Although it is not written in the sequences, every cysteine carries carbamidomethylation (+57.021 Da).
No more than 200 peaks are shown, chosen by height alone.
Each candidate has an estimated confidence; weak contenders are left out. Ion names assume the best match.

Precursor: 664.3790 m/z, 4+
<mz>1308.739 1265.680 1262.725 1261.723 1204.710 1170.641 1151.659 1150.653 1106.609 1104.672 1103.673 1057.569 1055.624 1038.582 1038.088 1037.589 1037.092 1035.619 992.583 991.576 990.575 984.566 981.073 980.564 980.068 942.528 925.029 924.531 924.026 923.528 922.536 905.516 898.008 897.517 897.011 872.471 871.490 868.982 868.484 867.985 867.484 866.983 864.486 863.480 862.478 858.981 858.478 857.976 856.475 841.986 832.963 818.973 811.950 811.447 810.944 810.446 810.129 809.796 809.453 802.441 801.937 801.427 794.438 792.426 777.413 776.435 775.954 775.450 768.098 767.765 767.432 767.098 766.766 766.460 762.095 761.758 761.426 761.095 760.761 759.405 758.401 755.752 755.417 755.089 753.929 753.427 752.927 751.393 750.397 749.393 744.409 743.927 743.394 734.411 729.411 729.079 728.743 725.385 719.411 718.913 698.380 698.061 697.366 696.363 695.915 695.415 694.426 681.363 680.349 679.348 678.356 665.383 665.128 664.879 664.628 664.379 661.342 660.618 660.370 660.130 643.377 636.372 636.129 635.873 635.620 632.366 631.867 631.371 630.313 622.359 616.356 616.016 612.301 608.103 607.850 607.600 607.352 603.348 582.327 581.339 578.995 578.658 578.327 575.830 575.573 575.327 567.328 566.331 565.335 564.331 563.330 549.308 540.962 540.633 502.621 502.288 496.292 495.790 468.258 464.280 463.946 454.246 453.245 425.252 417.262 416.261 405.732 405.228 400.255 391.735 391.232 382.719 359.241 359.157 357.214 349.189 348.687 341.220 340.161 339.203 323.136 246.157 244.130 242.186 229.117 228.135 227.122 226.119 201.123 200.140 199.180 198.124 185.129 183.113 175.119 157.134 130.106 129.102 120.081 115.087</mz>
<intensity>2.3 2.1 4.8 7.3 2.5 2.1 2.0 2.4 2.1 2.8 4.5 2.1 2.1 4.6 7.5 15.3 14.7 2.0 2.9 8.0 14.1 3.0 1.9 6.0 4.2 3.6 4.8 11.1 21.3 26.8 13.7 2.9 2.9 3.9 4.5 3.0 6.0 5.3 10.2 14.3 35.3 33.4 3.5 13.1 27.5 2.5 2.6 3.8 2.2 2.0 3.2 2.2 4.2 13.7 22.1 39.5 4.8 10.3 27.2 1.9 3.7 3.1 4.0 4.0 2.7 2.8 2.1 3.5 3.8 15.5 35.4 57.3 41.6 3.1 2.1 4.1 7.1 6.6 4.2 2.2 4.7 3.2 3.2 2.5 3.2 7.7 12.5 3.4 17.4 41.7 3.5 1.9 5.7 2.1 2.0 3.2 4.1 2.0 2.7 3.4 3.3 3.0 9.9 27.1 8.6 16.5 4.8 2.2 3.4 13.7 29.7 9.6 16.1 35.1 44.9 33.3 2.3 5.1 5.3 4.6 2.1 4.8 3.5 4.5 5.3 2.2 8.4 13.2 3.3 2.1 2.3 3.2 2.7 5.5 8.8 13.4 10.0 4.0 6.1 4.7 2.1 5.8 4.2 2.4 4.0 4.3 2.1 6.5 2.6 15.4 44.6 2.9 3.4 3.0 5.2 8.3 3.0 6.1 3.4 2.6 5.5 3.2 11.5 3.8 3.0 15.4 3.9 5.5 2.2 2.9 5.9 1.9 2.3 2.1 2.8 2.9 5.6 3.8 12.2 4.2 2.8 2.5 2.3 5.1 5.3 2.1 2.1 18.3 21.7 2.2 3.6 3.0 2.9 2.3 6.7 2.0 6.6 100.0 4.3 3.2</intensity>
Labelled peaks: y1 +R = 175.119, y2 +A = 246.157, y3 +L = 359.241, y4 +G = 416.261, y5 +F = 563.330, y6 +D = 678.356, y7 +A = 749.393, y8 +L = 862.478, y9 +K = 990.575, y9 2+ = 495.790, y11 +TI = 1204.710, y12 +G = 1261.723, y12 2+ = 631.371, y13 2+ +K = 695.415, y13 3+ = 463.946, y14 2+ +D = 752.927, y14 3+ = 502.288, y15 2+ +D = 810.446, y15 3+ = 540.633, y16 2+ +I = 866.983, y16 3+ = 578.327, y17 2+ +L = 923.528, y17 3+ = 616.016, y18 2+ +L = 980.068, y19 2+ +N = 1037.092, y20 3+ +Q = 734.411, y21 3+ +P = 766.766, y21 4+ = 575.327, y22 4+ +K = 607.352, y23 4+ +L = 635.620, b2 +DL = 229.117, b3 +K = 357.214, b5 +PQ = 582.327, b6 +N = 696.363, b6 2+ = 348.687, b7 +L = 809.453, b7 2+ = 405.228, b8 +L = 922.536, b9 +I = 1035.619, b10 +D = 1150.653, b11 +D = 1265.680, b15 2+ = 832.963, b16 2+ +K = 897.011, b19 3+ +LAD = 698.061, y12-H2O 2+ = 622.359, y14-H2O 2+ = 743.927, y14-NH3 2+ = 744.409, y15-H2O 2+ = 801.427, y15-NH3 2+ = 801.937, y16-H2O 2+ = 857.976, b3-H2O = 339.203, b6-NH3 = 679.348, b7-NH3 = 792.426, b8-NH3 = 905.516, b18-NH3 2+ = 980.564, a2 = 201.123, precursor 4+ = 664.379, internal LA-CO = 157.134, internal LA = 185.129, internal PQ-CO = 198.124, internal NL-CO = 200.140, internal PQ = 226.119, internal NL = 228.135, internal LK = 242.186, internal DK = 244.130, internal PQN = 340.161, internal NLL = 341.220, internal DDK = 359.157, internal KGTI = 400.255, internal PQNL = 453.245, internal KPQN = 468.258, internal PQNLL = 566.331, imm F = 120.081, internal PQ iso1 = 227.122, b6 2+ iso1 = 349.189, b7 2+ iso1 = 405.732, y4 iso1 = 417.262, internal PQNL iso1 = 454.246, y13 3+ iso1 = 464.280, y9 2+ iso1 = 496.292, y14 3+ iso1 = 502.621, y5 iso1 = 564.331, y5 iso2 = 565.335, y21 4+ iso1 = 575.573, y16 3+ iso1 = 578.658, y16 3+ iso2 = 578.995, y22 4+ iso1 = 607.600, y22 4+ iso2 = 607.850, y22 4+ iso3 = 608.103, y17 3+ iso1 = 616.356, y12 2+ iso1 = 631.867, y12 2+ iso2 = 632.366, y23 4+ iso1 = 635.873, y23 4+ iso2 = 636.129, precursor 4+ iso1 = 664.628, precursor 4+ iso2 = 664.879, precursor 4+ iso3 = 665.128, b6-NH3 iso1 = 680.349, y13 2+ iso1 = 695.915, b6 iso1 = 697.366, y7 iso1 = 750.397, y14 2+ iso1 = 753.427, y14 2+ iso2 = 753.929, y21 3+ iso1 = 767.098, y21 3+ iso2 = 767.432, y21 3+ iso3 = 767.765, y15-NH3 2+ iso1 = 802.441, y15 2+ iso1 = 810.944, y15 2+ iso2 = 811.447, y15 2+ iso3 = 811.950, y16-H2O 2+ iso1 = 858.478, y16-H2O 2+ iso2 = 858.981, y8 iso1 = 863.480, y8 iso2 = 864.486, y16 2+ iso1 = 867.484, y16 2+ iso2 = 867.985, y16 2+ iso3 = 868.484, b16 2+ iso1 = 897.517, y17 2+ iso1 = 924.026, y17 2+ iso2 = 924.531, y17 2+ iso3 = 925.029, b18-NH3 2+ iso1 = 981.073, y9 iso1 = 991.576, y9 iso2 = 992.583, y19 2+ iso1 = 1037.589, y19 2+ iso2 = 1038.088, y19 2+ iso3 = 1038.582, b10 iso1 = 1151.659, y12 iso1 = 1262.725
Best match: DLKPQNLLIDDKGTIKLADFGLAR, probability 0.99
Mass error: +2.5 ppm
Backbone bonds with an ion: 22 of 23
Protein match: Cyclin-dependent kinase 1 (CDK1, P06493)
Location: 128-151
Neutral mass: 2653.487 Da
Order not shown by the fragments: T14-I15

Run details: The biological source of the sample is Homo sapiens. Protease used: trypsin. Fragmented using HCD.